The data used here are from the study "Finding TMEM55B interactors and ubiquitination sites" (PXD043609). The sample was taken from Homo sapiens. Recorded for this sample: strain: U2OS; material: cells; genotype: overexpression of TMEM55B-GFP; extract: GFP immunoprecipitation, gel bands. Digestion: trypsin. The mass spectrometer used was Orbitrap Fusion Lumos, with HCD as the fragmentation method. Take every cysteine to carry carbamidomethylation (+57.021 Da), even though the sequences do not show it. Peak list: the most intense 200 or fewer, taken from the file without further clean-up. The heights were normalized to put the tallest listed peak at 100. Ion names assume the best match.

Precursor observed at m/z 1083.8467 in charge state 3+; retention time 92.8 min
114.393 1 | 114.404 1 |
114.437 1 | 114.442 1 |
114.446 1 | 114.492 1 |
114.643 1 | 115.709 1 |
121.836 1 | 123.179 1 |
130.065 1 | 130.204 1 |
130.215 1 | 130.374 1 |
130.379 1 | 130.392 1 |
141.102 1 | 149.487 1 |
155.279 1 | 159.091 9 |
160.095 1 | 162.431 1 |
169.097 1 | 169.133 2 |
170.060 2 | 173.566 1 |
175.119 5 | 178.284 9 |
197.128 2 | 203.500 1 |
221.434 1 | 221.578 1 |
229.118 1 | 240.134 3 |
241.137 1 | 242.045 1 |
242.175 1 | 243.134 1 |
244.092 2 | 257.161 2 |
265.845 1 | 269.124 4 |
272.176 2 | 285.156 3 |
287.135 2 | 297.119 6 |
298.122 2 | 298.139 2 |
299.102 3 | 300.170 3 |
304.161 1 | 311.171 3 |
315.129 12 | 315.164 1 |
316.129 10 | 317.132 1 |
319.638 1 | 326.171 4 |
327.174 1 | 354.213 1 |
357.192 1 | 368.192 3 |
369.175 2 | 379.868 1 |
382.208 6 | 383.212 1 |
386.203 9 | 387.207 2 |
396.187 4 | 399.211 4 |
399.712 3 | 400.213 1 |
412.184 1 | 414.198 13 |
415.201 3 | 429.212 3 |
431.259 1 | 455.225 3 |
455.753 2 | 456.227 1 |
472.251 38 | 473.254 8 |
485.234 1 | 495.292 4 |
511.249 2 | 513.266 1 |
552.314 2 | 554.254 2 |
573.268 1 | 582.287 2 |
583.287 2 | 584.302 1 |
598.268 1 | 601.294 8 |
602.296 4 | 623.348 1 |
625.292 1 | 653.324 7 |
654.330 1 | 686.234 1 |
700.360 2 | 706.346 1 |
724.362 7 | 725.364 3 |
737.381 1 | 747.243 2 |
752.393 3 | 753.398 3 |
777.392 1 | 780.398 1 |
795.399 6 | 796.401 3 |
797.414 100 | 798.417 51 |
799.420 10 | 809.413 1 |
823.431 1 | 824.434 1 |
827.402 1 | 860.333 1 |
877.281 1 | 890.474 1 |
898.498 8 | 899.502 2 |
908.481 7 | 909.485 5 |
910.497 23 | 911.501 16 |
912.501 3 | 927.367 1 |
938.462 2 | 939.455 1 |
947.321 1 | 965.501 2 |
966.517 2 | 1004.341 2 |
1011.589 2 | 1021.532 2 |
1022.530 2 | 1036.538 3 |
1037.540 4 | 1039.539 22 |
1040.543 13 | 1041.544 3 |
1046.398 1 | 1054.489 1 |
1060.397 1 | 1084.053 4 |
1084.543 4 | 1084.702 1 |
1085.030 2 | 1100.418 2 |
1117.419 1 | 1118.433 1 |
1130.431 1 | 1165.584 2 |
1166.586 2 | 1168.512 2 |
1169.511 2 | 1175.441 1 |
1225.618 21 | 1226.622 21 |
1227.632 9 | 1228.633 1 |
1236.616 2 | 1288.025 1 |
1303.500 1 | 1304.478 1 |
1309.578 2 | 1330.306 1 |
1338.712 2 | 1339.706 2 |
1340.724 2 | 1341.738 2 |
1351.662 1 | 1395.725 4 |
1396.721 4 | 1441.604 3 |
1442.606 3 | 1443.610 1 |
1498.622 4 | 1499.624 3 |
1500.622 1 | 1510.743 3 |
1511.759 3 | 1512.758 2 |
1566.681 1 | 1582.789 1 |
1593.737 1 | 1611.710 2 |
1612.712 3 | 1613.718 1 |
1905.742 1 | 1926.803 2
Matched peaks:
175.119  y1 +R
304.161  y2 +E
472.251  y4 +PA
601.294  y5 +E
700.360  y6 +V
797.414  y7 +P
399.211  y7^2+
910.497  y8 +L
455.753  y8^2+
1039.539  y9 +E
1225.618  y10 +W
1338.712  y11 +L
1395.725  y12 +G
1510.743  y13 +D
244.092  b3 +EGG
315.129  b4 +A
414.198  b5 +V
511.249  b6 +P
582.287  b7 +A
653.324  b8 +A
724.362  b9 +A
795.399  b10 +A
908.481  b11 +L
965.501  b12 +G
1036.538  b13 +A
1165.584  b14 +E
1236.616  b15 +A
287.135  y2-NH3
455.225  y4-NH3
1021.532  y9-H2O
297.119  b4-H2O
396.187  b5-H2O
706.346  b9-H2O
777.392  b10-H2O
890.474  b11-H2O
386.203  a5
141.102  internal PA-CO
169.097  internal PA
169.133  internal VP-CO
197.128  internal VP
229.118  internal VE
240.134  internal PAA
243.134  internal EL
272.176  internal LW-CO
285.156  internal GGAV
298.139  internal EPA
300.170  internal LW
311.171  internal PAAA
316.129  internal WE
326.171  internal PVE
357.192  internal GLW
382.208  internal PAAAA
429.212  internal LWE
495.292  internal PAAAAL
159.091  immonium W
160.095  immonium W 13C
241.137  internal PAA 13C
298.122  b4-H2O 13C
317.132  internal WE 13C
327.174  internal PVE 13C
383.212  internal PAAAA 13C
387.207  a5 13C
399.712  y7^2+ 13C
400.213  y7^2+ 13C2
415.201  b5 13C
456.227  y4-NH3 13C
473.254  y4 13C
602.296  y5 13C
654.330  b8 13C
725.364  b9 13C
796.401  b10 13C
798.417  y7 13C
799.420  y7 13C2
909.485  b11 13C
911.501  y8 13C
912.501  y8 13C2
1022.530  y9-H2O 13C
1040.543  y9 13C
1041.544  y9 13C2
1166.586  b14 13C
1226.622  y10 13C
1227.632  y10 13C2
1228.633  y10 13C3
1339.706  y11 13C
1396.721  y12 13C
1511.759  y13 13C
1512.758  y13 13C2
Candidates, best first: {"EGGAVPAAAALGAEADDDSADGLWELPVEPAER": "99%"}
Mods: none; Error: +2.3 ppm; Bond coverage: 25 of 32; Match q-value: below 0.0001; Taxon: Homo sapiens; Order not shown by the fragments: E1-G3, D16-A20, P30-A31